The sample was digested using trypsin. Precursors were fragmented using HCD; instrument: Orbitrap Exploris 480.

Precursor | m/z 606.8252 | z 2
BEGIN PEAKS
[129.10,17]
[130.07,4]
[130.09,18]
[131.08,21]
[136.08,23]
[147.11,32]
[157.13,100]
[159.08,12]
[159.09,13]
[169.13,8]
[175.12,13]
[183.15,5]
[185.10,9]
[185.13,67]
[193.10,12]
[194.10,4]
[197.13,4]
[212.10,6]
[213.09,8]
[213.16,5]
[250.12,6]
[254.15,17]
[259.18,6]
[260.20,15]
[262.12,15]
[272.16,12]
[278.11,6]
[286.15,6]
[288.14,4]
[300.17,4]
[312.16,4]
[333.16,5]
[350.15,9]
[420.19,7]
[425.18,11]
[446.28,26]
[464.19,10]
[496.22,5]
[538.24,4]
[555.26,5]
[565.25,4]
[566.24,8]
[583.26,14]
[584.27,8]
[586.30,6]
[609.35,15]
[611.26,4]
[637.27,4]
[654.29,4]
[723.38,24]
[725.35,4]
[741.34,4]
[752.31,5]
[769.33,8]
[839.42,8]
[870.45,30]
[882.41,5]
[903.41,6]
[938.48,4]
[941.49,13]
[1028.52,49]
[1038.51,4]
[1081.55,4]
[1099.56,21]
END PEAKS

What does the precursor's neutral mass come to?
First m/z − 1.00728, then × 2: 1211.636 Da.

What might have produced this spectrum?
LASAFNYWLK [99%]

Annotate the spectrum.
{"y1-H2O": 129.10, "y1-NH3": 130.09, "int. AS-CO": 131.08, "imm(Y)": 136.08, "y1": 147.11, "a2": 157.13, "int. AS": 159.08, "imm(W)": 159.09, "b2": 185.13, "int. NY-CO": 250.12, "b3-H2O": 254.15, "y2": 260.20, "int. FN": 262.12, "b3": 272.16, "int. NY": 278.11, "int. WL": 300.17, "int. YW": 350.15, "int. SAFN": 420.19, "int. FNY": 425.18, "y3": 446.28, "int. NYW": 464.19, "int. AFNY": 496.22, "b6-H2O": 586.30, "y4": 609.35, "int. FNYW": 611.26, "y5": 723.38, "y6": 870.45, "y7": 941.49, "y8": 1028.52, "y9-H2O": 1081.55, "y9": 1099.56}